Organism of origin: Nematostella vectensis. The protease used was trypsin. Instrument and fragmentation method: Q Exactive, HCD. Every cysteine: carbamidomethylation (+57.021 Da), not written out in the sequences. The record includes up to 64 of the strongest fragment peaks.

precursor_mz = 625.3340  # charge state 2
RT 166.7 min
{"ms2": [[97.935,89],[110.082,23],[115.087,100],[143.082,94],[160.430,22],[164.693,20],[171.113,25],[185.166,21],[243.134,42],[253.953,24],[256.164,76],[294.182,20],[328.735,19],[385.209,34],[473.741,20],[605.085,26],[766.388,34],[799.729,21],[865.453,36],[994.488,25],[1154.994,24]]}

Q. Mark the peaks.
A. y2+ 294.182, y6+ 766.388, y7+ 865.453, y8+ 994.488, b1+ 143.082, b2+ 256.164, b3+ 385.209, a1+ 115.087, internal-IE 243.134

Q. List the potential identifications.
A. (carb)-VIEVMNNLFK, 85%; other, 15%

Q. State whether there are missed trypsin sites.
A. The peptide contains none.

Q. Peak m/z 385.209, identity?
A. The ion b3+ accounts for m/z 385.209: the first 3 residues (VIE), charge 1+.